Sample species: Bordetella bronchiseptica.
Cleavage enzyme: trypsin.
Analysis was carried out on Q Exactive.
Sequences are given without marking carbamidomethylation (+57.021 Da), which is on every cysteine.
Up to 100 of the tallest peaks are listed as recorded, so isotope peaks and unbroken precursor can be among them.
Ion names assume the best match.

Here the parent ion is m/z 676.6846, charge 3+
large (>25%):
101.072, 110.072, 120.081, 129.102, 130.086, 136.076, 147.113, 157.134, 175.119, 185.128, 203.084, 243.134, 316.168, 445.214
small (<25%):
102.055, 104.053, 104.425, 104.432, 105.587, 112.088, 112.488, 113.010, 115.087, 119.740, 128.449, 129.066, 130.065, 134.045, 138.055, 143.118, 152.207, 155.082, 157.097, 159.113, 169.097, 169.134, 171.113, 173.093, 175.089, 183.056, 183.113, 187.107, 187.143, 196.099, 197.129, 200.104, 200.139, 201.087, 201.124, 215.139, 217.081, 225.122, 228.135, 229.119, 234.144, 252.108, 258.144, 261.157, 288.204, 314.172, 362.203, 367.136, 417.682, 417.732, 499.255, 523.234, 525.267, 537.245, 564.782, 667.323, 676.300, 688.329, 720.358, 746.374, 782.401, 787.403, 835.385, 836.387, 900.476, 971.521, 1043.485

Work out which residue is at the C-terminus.
K (lysine).

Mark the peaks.
y1: 147.113
y2: 234.144
y3: 362.203
y4: 525.267
y5: 688.329
y6: 787.403
y7: 900.476
y8: 971.521
b2: 157.097
b6: 499.255
b12++: 564.782
y1-NH3: 130.086
y3-NH3++: 173.093
a2: 129.102
internal GGH: 252.108
internal DGGH: 367.136
Q immonium: 101.072
H immonium: 110.072
Y immonium: 136.076

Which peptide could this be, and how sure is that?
{"VGLDGGHIGNHALVYYQSK": 0.99}

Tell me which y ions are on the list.
y1, y2, y3, y4, y5, y6, y7 and y8.

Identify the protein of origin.
Exported protein (BB0158, A0A0H3LGJ0), residues 176 to 194.